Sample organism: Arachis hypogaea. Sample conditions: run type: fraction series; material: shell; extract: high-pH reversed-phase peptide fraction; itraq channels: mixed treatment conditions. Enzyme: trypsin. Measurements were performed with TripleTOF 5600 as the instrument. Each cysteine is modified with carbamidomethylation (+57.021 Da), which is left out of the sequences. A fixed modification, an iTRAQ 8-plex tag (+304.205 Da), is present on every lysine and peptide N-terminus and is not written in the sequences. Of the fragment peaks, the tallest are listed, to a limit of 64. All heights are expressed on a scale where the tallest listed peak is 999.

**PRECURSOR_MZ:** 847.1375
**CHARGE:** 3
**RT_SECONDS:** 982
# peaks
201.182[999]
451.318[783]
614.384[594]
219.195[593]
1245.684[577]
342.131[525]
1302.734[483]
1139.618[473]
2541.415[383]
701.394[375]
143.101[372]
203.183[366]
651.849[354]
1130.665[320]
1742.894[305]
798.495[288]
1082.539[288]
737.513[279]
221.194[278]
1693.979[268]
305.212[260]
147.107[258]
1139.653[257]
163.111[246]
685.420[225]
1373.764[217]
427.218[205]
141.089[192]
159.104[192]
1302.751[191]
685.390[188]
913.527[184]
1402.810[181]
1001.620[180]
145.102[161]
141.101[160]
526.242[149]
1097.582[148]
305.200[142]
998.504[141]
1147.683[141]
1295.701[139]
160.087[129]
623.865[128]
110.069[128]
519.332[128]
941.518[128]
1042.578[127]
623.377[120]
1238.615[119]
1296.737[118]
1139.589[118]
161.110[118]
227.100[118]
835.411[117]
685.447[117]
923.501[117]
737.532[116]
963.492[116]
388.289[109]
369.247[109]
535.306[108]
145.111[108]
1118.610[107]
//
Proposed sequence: KYTENGVPEDLAYK, probability 90%
Mass error: -7.5 ppm
Intensity explained: 28%
Bond coverage: 11 of 13
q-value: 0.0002
Neutral mass: 2538.391 Da
Stretches of unproven order: Y2-T3, G6-V7
Assigned peaks:
y1: 451.32
y2: 614.38
y3: 685.42
y4: 798.50
y5: 913.53
y6: 1042.58
y7: 1139.62
y9: 1295.70
b1: 737.51
b3: 1001.62
b4: 1130.67
internal PED: 342.13
tag ion: 305.21